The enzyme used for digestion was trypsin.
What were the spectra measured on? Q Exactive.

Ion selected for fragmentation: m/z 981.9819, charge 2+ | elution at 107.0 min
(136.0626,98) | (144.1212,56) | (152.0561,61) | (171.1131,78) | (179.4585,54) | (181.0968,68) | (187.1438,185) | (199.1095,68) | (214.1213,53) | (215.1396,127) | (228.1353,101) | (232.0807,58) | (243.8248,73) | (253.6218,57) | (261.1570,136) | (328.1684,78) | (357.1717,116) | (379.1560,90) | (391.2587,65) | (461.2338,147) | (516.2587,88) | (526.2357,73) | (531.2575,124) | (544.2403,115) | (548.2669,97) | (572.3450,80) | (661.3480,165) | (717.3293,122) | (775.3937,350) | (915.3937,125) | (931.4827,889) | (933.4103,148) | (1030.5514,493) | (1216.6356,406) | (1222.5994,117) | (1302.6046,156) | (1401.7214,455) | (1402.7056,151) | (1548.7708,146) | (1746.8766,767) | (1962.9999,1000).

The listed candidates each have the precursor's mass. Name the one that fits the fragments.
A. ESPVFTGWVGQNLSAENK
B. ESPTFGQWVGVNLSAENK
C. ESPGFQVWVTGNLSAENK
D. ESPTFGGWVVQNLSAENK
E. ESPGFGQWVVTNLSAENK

B

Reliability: 0.99
Peak annotations:
int PT-CO 171.1131
int PT-H2O 181.0968
int PT 199.1095
int NL 228.1353
y2 261.1570
y4 461.2338
int PTFGQ 531.2575
b5-H2O 544.2403
y5 548.2669
y6 661.3480
int PTFGQW 717.3293
y7 775.3937
b8-H2O 915.3937
y9 931.4827
b8 933.4103
y10 1030.5514
y11 1216.6356
b12 1302.6046
y13 1401.7214
y14 1548.7708
y16 1746.8766